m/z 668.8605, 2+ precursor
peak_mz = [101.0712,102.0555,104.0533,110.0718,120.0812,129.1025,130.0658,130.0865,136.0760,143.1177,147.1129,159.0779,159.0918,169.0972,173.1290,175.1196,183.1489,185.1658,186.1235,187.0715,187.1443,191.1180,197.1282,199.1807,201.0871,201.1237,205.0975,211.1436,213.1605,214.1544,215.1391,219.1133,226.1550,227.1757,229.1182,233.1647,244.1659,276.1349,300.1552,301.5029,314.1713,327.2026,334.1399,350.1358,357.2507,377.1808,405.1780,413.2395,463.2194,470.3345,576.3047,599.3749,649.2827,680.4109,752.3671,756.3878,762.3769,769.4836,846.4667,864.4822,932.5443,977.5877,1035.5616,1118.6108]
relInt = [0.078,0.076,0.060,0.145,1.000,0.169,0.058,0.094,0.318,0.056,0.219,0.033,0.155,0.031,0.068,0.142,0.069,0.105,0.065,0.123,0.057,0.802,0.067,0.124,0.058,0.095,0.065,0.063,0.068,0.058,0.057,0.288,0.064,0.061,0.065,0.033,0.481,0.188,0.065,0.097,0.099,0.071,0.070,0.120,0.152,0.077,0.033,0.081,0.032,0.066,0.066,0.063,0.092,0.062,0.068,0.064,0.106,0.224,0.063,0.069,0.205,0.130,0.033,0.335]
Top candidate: AFGEYVAEILPK (0.99)
Theoretical neutral mass: 1335.7075 Da
Explained intensity: 71%
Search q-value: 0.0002
Precursor neutral mass: 1335.706 Da
Peptide ends: one end was not made by the enzyme
Labelled peaks: {"120.0812": "immonium F", "191.1180": "a(2)", "244.1659": "y(2)", "1118.6108": "y(10)", "136.0760": "immonium Y", "219.1133": "b(2)", "769.4836": "y(7)", "147.1129": "y(1)", "932.5443": "y(8)", "276.1349": "b(3)", "129.1025": "y(1)-H2O", "357.2507": "y(3)", "199.1807": "internal IL-CO", "187.0715": "internal GE", "350.1358": "internal GEY", "314.1713": "internal AEI", "130.0865": "y(1)-NH3", "413.2395": "internal VAEI", "377.1808": "a(4)", "102.0555": "immonium E", "334.1399": "internal FGE", "183.1489": "internal LP-CO", "470.3345": "y(4)", "205.0975": "internal FG", "300.1552": "internal VAE", "226.1550": "y(2)-H2O", "599.3749": "y(5)", "211.1436": "internal LP", "227.1757": "internal IL", "201.0871": "internal AE", "405.1780": "b(4)", "159.0779": "internal GE-CO", "463.2194": "internal EYVA"}

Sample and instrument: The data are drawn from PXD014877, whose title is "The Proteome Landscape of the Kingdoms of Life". Sample conditions: organism: Gallus gallus; fraction: high-pH fraction 7. Proteins were cut into peptides with trypsin. Instrument: Q Exactive, HCD.